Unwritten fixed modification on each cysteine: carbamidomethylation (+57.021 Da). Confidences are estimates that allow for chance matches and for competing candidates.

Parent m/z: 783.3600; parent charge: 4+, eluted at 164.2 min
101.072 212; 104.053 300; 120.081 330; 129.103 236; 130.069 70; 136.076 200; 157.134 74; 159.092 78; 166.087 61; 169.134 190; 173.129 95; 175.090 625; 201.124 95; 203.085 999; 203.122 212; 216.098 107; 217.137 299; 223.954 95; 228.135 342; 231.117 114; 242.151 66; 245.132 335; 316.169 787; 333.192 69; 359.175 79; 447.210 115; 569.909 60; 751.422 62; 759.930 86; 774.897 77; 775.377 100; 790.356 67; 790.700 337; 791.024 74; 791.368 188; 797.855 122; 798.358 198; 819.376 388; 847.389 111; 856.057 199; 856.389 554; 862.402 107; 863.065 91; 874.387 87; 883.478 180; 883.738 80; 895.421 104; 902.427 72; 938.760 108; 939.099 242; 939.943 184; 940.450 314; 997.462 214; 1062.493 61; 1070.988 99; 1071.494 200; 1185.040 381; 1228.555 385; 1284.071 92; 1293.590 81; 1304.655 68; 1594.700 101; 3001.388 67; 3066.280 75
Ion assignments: {"y2": 333.192, "y6": 874.387, "y11": 1594.700, "y11(2+)": 797.855, "y12(2+)": 847.389, "y14(2+)": 939.943, "y15(2+)": 997.462, "y16(2+)": 1070.988, "y18(2+)": 1185.040, "y18(3+)": 790.356, "y19(2+)": 1228.555, "y19(3+)": 819.376, "y21(3+)": 895.421, "y22(3+)": 939.099, "b2": 203.085, "b3": 316.169, "b4": 447.210, "y1-18": 129.103, "y6-18": 856.389, "y13-18(2+)": 902.427, "y16-17(2+)": 1062.493, "y20-18(2+)": 1284.071, "a2": 175.090, "internal-MV-28": 203.122, "internal-IM-28": 217.137, "internal-MV": 231.117, "internal-IM": 245.132, "imm M": 104.053, "imm F": 120.081, "imm Y": 136.076, "imm W": 159.092, "y11(2+) iso1": 798.358, "y14(2+) iso1": 940.450, "y16(2+) iso1": 1071.494}
Peptide: MAIMVQ[+0.9840]SPMFDGKVPHWYHFSCFWK (60%); or MAIMVQSPMFDGKVPHWYHFSCFWK via the M+1 peak (35%)
Deamidation and a 13C precursor both add about 1 Da.
Observed mass: 3129.411 Da

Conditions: Biological source: Homo sapiens. Recorded for this sample: strain: K562; material: cytoplasmic fraction; extract: total protein; method: nanoLC-MS/MS Q Exactive Plus, data-dependent. Protein cleavage by trypsin. Fragmentation used: HCD.